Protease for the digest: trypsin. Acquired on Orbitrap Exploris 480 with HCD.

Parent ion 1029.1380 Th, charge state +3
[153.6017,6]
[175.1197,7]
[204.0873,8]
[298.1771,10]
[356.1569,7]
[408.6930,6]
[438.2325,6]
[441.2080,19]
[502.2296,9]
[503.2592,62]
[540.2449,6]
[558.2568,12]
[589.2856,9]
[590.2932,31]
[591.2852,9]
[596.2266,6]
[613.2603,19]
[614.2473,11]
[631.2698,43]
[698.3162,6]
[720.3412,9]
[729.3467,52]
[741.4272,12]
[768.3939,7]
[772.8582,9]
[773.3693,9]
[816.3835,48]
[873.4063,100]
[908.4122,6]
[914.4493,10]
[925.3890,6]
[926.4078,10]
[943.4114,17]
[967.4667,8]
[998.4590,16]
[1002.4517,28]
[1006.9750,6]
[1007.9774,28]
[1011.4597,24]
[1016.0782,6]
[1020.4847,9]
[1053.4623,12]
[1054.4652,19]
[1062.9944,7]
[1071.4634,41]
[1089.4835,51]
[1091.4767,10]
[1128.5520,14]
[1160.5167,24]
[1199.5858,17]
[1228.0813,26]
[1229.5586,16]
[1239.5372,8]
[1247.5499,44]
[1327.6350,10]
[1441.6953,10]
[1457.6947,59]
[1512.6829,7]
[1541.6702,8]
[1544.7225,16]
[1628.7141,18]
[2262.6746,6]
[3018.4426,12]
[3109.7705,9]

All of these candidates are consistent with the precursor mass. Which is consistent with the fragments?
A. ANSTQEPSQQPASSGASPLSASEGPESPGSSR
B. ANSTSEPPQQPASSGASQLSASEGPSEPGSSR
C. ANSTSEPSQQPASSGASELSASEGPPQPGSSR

ANSTQEPSQQPASSGASPLSASEGPESPGSSR (A). Totals of matched b and y ions: 23 for A, 9 for B and 2 for C.

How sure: very high
Annotation:
| m/z | ion |
|---|---|
| 175.1197 | y1 |
| 298.1771 | internal-SPL |
| 356.1569 | b4-H2O |
| 408.6930 | y8++ |
| 441.2080 | internal-PSQQ |
| 502.2296 | b5 |
| 503.2592 | y5 |
| 590.2932 | y6 |
| 613.2603 | b6-H2O |
| 614.2473 | b6-NH3 |
| 631.2698 | b6 |
| 720.3412 | y15-H2O++ |
| 729.3467 | y15++ |
| 772.8582 | y16++ |
| 816.3835 | y8 |
| 873.4063 | y9 |
| 925.3890 | b9-H2O |
| 943.4114 | b9 |
| 1002.4517 | y10 |
| 1007.9774 | y22++ |
| 1053.4623 | b10-H2O |
| 1062.9944 | y23-H2O++ |
| 1071.4634 | b10 |
| 1089.4835 | y11 |
| 1160.5167 | y12 |
| 1228.0813 | y26++ |
| 1229.5586 | y13-H2O |
| 1239.5372 | b12 |
| 1247.5499 | y13 |
| 1457.6947 | y15 |
| 1541.6702 | b16 |
| 1544.7225 | y16 |
| 1628.7141 | b17 |